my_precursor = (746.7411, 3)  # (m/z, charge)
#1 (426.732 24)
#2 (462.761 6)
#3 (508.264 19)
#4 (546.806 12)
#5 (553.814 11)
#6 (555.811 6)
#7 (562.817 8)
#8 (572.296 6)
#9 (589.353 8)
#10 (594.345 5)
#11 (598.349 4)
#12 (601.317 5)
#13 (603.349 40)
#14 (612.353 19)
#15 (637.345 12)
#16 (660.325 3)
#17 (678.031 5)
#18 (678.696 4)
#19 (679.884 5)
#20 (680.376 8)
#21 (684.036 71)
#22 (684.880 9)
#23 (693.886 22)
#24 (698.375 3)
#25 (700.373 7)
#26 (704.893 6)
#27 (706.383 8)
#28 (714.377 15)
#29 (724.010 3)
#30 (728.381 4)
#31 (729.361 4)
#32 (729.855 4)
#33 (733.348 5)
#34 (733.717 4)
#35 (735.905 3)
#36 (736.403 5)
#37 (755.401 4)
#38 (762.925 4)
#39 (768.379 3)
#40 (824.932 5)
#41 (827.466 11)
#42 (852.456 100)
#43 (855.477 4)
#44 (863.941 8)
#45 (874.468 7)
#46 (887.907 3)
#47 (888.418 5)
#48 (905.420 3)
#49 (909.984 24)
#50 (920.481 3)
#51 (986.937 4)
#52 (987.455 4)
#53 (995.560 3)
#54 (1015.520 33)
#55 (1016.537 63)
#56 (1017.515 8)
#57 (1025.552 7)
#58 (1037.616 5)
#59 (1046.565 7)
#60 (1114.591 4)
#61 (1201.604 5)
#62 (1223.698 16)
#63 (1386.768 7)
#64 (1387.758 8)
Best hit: ERVLTDLPLSVYPGVESVHK (0.99)
Chemical formula: C101H164N26O31
Precursor mass error: -1.8 ppm
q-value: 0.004
Fragment assignments:
#1 (426.732 24) y8++
#2 (462.761 6) b8++
#3 (508.264 19) y9++
#4 (546.806 12) ?
#5 (553.814 11) b10-H2O++
#6 (555.811 6) ?
#7 (562.817 8) b10++
#8 (572.296 6) ?
#9 (589.353 8) ?
#10 (594.345 5) ?
#11 (598.349 4) ?
#12 (601.317 5) y11++
#13 (603.349 40) b11-H2O++
#14 (612.353 19) b11++
#15 (637.345 12) ?
#16 (660.325 3) ?
#17 (678.031 5) ?
#18 (678.696 4) ?
#19 (679.884 5) ?
#20 (680.376 8) y6-H2O
#21 (684.036 71) ?
#22 (684.880 9) b12-H2O++
#23 (693.886 22) b12++
#24 (698.375 3) ?
#25 (700.373 7) ?
#26 (704.893 6) ?
#27 (706.383 8) y13++
#28 (714.377 15) b6
#29 (724.010 3) ?
#30 (728.381 4) ?
#31 (729.361 4) ?
#32 (729.855 4) ?
#33 (733.348 5) ?
#34 (733.717 4) ?
#35 (735.905 3) ?
#36 (736.403 5) ?
#37 (755.401 4) y7
#38 (762.925 4) y14++
#39 (768.379 3) ?
#40 (824.932 5) ?
#41 (827.466 11) b7
#42 (852.456 100) y8
#43 (855.477 4) ?
#44 (863.941 8) ?
#45 (874.468 7) ?
#46 (887.907 3) ?
#47 (888.418 5) ?
#48 (905.420 3) ?
#49 (909.984 24) ?
#50 (920.481 3) ?
#51 (986.937 4) ?
#52 (987.455 4) ?
#53 (995.560 3) ?
#54 (1015.520 33) y9
#55 (1016.537 63) ?
#56 (1017.515 8) ?
#57 (1025.552 7) ?
#58 (1037.616 5) ?
#59 (1046.565 7) b19++
#60 (1114.591 4) y10
#61 (1201.604 5) ?
#62 (1223.698 16) b11
#63 (1386.768 7) b12
#64 (1387.758 8) ?

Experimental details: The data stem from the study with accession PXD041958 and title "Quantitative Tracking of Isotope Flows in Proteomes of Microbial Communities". Sample conditions: organism: acid mine drainage microbial community; material: biofilm; time: time point 0; setting: laboratory bioreactor, 40 °C, aerobic. Peptides were produced with trypsin as the protease. Which instrument and fragmentation? LTQ Orbitrap Velos and CID.